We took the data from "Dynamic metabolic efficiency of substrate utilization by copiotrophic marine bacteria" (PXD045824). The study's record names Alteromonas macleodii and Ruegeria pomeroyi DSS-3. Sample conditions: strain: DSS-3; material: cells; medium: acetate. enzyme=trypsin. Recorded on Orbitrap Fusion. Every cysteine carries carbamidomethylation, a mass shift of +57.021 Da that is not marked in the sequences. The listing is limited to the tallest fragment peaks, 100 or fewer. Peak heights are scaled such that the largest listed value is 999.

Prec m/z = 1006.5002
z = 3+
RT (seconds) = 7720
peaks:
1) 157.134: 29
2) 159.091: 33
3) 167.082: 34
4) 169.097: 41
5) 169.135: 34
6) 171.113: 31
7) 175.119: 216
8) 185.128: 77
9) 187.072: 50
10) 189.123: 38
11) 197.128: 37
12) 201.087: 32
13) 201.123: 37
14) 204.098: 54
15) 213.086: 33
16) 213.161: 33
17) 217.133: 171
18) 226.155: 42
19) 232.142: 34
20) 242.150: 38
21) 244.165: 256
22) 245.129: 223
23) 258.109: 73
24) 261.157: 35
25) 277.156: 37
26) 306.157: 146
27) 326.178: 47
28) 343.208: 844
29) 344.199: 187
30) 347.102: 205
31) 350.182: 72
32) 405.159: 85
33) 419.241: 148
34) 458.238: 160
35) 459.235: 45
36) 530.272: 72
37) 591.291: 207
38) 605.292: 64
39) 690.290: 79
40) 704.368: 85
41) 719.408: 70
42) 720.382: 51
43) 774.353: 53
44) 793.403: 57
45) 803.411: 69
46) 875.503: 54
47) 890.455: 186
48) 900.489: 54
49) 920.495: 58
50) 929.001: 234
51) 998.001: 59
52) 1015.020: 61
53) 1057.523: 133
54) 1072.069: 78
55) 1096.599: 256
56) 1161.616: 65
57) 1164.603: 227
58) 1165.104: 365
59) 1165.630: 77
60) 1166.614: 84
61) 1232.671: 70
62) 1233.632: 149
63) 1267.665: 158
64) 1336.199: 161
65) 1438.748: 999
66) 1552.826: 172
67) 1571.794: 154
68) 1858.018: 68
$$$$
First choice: ADCPFVWIGDPAHLPSGTPVTLLDDPAR (prob. 0.90)
Elemental formula: C136H205N35O41S; Calculated mass: 3016.4753 Da; Explained intensity: 63%; Bonds covered: 11 of 27; Protein match: 4-hydroxythreonine-4-phosphate dehydrogenase (pdxA-1, Q5LQN1); Protein positions: 28-55; Precursor neutral mass: 3016.479 Da; Order not fixed by the main ion series: A1-D2, P4-V6, W7-I8, G9-D10, P11-L14, P15-T18, P19-V20, T21-D24, P26-A27
Assignments: 175.12 -> y1 | 343.21 -> y3 | 458.24 -> y4 | 900.49 -> y8 | 1096.60 -> y10 | 1438.75 -> y14 | 929.00 -> y18^2 | 1015.02 -> y20^2 | 1164.60 -> y22^2 | 1336.20 -> y25^2 | 187.07 -> b2 | 347.10 -> b3 | 690.29 -> b6 | 326.18 -> y3-NH3 | 920.50 -> y18-NH3^2 | 169.10 -> int. PA | 169.14 -> int. PV-CO | 171.11 -> int. IG | 197.13 -> int. PV | 201.12 -> int. VT | 213.09 -> int. DP | 217.13 -> int. PF-CO | 245.13 -> int. PF | 306.16 -> int. PAH | 344.20 -> int. PFV | 405.16 -> int. CPF | 419.24 -> int. PAHL | 530.27 -> int. PFVW | 159.09 -> W immonium | 1165.10 -> y22^2+i